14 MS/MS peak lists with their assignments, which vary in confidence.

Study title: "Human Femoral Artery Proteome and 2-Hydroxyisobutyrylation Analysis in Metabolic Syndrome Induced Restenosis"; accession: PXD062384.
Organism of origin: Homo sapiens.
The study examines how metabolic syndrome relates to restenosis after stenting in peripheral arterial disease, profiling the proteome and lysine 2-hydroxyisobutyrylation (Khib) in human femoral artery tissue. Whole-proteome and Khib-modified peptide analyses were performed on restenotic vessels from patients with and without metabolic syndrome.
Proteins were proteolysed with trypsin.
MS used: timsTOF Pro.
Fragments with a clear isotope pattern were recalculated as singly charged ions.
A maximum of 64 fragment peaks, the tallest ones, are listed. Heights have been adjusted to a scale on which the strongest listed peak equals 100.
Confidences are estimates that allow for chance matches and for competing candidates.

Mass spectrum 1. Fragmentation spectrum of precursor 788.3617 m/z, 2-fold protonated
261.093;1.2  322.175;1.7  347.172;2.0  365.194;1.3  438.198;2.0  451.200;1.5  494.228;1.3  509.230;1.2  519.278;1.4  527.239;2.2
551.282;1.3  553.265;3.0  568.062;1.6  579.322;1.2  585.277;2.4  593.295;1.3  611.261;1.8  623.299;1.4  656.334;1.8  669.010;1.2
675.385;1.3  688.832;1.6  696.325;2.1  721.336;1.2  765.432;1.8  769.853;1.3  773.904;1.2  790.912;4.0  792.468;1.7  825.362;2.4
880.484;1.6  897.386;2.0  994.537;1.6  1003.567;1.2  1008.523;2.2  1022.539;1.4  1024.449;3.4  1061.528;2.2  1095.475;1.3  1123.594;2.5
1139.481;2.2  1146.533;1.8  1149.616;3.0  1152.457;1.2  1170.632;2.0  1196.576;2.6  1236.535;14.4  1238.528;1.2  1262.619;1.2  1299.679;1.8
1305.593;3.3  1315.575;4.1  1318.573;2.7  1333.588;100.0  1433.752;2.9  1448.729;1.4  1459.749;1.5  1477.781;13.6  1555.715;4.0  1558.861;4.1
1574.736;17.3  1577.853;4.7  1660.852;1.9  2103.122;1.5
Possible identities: unknown

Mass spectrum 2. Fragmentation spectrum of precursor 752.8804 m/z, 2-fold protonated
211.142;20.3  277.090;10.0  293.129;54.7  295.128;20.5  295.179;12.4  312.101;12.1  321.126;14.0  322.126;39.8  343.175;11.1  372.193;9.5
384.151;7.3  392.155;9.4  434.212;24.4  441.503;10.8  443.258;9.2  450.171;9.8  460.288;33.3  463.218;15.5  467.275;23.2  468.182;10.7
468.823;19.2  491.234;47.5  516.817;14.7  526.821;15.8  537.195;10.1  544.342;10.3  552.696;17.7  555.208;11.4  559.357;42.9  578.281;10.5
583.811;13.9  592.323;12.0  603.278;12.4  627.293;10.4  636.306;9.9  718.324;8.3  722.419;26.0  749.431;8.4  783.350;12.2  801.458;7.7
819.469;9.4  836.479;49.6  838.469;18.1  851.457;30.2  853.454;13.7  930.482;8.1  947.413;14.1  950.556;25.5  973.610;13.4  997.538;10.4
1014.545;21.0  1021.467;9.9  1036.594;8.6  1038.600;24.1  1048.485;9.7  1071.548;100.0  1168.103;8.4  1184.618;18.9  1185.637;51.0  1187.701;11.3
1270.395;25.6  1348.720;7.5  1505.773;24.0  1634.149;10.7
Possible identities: no peptide assigned

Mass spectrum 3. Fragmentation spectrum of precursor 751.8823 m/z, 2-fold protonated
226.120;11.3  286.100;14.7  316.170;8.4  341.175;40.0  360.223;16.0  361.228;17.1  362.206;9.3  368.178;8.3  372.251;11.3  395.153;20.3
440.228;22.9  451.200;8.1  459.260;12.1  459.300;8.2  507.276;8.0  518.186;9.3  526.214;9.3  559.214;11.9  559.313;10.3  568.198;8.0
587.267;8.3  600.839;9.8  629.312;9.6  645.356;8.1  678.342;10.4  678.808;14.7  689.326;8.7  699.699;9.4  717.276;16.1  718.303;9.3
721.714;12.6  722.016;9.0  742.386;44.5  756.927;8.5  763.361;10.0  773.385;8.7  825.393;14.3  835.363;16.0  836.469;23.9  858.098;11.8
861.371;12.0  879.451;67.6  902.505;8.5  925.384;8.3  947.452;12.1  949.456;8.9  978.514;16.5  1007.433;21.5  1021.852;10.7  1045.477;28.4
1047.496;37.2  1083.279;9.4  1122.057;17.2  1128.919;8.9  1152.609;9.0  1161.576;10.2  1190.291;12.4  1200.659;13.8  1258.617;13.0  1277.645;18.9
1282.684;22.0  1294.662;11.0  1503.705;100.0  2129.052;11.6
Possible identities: not identified

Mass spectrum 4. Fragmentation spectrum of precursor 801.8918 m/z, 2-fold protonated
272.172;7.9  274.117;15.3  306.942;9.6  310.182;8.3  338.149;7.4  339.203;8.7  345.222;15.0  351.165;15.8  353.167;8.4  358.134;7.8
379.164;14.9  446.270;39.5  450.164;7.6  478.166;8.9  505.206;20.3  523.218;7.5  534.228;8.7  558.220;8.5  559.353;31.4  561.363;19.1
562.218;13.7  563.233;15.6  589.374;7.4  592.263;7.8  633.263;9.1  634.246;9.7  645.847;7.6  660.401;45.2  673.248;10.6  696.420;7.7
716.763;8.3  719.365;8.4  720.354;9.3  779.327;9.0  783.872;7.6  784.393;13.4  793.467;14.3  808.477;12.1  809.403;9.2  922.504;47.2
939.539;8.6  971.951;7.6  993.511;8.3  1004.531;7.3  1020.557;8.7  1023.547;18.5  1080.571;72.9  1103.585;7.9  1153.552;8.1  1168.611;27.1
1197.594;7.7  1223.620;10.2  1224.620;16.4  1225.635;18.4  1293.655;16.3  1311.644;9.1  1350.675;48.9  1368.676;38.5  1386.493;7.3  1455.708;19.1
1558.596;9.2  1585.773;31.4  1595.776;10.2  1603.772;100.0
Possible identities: none found

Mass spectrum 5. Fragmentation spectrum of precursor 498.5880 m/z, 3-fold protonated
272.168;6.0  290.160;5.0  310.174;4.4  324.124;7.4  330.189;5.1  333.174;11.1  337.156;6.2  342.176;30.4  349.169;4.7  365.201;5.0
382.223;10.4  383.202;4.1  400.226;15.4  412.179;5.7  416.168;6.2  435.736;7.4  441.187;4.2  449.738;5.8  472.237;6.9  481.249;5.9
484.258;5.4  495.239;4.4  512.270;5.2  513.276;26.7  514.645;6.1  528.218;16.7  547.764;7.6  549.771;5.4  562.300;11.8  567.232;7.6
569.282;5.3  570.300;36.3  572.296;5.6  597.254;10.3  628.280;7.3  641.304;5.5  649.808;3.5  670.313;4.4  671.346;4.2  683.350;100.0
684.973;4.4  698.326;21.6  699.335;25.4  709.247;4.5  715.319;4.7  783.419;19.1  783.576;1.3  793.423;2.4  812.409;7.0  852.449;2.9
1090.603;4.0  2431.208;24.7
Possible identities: no reliable match

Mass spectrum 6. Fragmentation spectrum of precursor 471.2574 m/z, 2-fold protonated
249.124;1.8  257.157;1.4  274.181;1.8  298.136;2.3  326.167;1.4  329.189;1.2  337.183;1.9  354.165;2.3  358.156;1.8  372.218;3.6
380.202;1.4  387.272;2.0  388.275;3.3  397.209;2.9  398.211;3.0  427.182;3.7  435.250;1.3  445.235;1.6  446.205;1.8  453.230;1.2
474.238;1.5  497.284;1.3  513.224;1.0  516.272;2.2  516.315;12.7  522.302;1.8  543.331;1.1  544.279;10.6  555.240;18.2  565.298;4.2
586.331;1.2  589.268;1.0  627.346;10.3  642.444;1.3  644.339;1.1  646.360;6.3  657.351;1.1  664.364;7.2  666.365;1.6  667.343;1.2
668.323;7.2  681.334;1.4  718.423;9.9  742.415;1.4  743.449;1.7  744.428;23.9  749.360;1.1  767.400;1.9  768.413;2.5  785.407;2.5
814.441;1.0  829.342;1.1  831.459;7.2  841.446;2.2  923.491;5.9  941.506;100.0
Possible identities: none found

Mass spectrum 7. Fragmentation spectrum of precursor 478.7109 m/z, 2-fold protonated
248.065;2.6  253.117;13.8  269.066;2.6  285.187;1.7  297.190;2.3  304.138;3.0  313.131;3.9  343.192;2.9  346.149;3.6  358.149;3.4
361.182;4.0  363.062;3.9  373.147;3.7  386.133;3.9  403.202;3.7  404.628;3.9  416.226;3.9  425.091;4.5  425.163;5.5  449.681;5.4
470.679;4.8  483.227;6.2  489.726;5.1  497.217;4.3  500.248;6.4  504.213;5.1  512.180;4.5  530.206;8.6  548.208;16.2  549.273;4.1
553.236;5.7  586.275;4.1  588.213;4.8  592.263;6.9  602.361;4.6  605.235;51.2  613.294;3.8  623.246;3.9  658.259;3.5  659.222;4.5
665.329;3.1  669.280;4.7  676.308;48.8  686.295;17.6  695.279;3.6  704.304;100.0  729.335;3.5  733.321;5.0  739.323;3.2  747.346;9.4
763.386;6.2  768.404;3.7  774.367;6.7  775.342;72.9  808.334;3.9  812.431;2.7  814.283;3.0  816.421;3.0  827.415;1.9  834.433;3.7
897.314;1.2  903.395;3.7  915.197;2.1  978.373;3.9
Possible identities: none found

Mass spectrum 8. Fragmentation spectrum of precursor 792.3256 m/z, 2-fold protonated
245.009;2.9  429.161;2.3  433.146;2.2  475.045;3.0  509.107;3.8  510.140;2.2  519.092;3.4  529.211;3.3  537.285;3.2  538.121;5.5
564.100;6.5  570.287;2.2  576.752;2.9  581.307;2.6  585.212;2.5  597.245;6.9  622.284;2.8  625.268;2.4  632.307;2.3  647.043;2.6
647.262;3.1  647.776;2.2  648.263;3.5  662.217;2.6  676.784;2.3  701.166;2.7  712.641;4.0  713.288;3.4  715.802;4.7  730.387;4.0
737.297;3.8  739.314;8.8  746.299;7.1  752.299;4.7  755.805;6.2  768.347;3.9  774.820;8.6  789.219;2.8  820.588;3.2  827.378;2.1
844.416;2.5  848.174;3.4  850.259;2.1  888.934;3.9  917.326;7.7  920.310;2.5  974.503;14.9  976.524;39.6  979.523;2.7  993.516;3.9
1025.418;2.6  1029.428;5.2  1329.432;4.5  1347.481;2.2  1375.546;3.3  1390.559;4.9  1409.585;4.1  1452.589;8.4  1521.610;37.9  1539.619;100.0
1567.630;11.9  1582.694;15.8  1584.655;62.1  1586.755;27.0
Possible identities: no peptide assigned

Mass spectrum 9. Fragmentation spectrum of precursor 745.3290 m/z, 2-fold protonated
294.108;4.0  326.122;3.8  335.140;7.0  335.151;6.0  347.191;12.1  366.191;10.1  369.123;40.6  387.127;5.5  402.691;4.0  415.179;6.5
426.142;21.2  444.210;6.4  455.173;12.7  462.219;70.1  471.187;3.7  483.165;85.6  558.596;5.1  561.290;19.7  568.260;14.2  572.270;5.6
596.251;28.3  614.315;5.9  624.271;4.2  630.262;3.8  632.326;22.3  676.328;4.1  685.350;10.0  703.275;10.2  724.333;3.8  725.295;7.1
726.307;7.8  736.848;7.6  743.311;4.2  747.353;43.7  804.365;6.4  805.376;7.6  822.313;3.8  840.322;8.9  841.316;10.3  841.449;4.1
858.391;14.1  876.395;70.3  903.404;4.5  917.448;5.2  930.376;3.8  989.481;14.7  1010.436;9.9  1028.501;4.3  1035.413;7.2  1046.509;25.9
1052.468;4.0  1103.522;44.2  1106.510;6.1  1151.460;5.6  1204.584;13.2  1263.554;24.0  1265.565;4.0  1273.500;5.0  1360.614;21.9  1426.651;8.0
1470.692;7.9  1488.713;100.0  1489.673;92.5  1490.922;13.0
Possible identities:
  EM(ox)SHLETEAEAAR | very low
Fragment ions:
  483.165 b4-H2O
  596.251 b5-H2O
  725.295 b6-H2O
  743.311 b6
  747.353 y7
  858.391 y8-H2O
  876.395 y8
  989.481 y9
  1360.614 y12

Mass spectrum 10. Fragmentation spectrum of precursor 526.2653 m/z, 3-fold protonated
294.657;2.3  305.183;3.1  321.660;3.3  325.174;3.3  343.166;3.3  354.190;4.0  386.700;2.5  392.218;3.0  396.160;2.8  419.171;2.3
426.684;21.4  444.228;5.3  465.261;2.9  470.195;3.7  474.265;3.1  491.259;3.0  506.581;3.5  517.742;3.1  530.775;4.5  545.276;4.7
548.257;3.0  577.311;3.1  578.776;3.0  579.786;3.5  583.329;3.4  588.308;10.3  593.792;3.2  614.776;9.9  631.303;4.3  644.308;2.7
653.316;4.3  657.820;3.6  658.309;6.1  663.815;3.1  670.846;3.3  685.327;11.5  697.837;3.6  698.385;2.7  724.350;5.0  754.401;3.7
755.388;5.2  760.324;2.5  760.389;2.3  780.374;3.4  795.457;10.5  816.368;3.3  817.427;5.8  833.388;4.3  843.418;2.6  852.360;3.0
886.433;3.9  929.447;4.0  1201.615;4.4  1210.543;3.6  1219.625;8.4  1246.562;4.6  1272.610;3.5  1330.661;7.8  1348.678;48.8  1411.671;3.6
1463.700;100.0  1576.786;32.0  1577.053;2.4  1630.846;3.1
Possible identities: unidentified

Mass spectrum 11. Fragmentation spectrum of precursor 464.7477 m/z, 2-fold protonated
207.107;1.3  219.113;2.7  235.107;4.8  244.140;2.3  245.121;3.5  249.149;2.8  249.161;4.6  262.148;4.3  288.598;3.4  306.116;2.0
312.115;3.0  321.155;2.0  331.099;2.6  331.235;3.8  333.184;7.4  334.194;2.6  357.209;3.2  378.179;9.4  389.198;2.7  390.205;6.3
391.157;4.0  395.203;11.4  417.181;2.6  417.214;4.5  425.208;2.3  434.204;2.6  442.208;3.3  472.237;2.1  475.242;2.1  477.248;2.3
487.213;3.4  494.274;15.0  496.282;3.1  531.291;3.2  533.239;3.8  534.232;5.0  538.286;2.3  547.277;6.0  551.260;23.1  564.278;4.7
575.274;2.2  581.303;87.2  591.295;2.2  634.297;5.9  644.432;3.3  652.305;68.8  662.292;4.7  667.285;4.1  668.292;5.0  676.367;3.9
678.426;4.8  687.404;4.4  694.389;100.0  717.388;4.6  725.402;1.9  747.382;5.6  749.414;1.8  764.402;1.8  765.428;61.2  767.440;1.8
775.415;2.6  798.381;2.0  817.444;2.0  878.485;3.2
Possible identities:
  YALSVGYR | fairly high
Fragment ions:
  235.107 b2
  321.155 y2-NH3
  378.179 y3-NH3
  395.203 y3
  417.214 b4-H2O
  477.248 y4-NH3
  494.274 y4
  564.278 y5-NH3
  581.303 y5
  676.367 y6-H2O
  694.389 y6
  765.428 y7

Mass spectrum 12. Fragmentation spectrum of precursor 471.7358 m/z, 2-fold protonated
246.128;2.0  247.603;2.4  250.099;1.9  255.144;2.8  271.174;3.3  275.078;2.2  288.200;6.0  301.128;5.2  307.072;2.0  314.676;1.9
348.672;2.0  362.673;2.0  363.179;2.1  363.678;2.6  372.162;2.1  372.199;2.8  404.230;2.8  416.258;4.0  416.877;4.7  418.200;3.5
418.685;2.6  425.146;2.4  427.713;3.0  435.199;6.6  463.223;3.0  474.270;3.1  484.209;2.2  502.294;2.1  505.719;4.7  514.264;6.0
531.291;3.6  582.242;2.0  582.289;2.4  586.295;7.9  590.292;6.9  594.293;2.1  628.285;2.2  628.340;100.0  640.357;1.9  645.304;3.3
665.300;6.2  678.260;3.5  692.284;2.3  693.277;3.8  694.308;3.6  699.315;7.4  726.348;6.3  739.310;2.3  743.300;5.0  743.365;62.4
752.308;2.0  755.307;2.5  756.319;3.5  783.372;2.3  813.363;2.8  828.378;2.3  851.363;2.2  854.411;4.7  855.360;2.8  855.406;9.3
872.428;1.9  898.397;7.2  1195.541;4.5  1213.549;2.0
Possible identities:
  AQDPDQLR | fairly high
Fragment ions:
  271.174 y2-NH3
  288.200 y2
  314.676 y5++
  363.179 y6-H2O++
  363.678 y6-NH3++
  416.258 y3
  463.223 precursor-NH3++
  514.264 y4-NH3
  531.291 y4
  628.340 y5
  726.348 y6-NH3
  743.365 y6
  854.411 y7-NH3

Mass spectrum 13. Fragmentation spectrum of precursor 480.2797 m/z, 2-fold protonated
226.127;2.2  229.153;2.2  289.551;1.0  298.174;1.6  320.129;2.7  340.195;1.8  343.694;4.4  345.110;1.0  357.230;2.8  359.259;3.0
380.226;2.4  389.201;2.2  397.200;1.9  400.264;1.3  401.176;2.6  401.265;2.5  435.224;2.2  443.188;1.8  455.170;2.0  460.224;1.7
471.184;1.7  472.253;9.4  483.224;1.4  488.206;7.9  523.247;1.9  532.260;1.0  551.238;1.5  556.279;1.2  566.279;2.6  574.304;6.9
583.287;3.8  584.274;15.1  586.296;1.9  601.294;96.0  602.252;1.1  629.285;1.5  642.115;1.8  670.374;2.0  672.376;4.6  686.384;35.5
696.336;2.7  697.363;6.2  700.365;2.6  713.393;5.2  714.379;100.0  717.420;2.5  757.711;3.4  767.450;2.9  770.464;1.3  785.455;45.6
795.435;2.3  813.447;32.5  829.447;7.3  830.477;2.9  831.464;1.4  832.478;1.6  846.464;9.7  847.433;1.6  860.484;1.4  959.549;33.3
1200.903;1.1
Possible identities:
  LSRDELVK | fairly high
Fragment ions:
  229.153 y2-NH3
  340.195 b3-NH3
  357.230 b3
  359.259 y3
  380.226 y6++
  401.176 int RDE
  472.253 b4
  583.287 b5-H2O
  584.274 b5-NH3
  601.294 b5
  686.384 a6
  697.363 b6-NH3
  714.379 b6
  785.455 a7
  795.435 b7-H2O
  813.447 b7
  829.447 y7-NH3
  846.464 y7
  959.549 precursor

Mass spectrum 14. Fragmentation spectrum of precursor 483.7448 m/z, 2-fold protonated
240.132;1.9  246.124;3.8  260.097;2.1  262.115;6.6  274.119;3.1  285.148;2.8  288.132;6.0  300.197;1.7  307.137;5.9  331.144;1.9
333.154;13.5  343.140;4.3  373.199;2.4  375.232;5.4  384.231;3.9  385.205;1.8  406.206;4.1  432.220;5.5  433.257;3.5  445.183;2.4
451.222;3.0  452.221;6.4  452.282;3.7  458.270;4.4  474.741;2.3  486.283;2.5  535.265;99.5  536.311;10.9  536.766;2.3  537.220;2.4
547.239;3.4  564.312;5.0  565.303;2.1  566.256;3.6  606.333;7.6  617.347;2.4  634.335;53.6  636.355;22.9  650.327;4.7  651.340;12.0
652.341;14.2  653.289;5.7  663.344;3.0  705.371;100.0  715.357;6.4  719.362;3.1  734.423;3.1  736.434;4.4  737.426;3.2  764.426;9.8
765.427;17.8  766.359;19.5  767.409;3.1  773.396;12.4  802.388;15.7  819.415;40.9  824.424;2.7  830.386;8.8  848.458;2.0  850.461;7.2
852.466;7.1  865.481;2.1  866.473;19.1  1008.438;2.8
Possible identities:
  FNAVC(cam)LSR | medium
Fragment ions:
  246.124 int C(cam)L-CO
  262.115 b2
  274.119 int C(cam)L
  331.144 int AVC(cam)
  333.154 b3
  375.232 y3
  432.220 b4
  445.183 int NAVC(cam)
  474.741 precursor-H2O++
  535.265 y4
  634.335 y5
  705.371 y6
  802.388 y7-NH3
  819.415 y7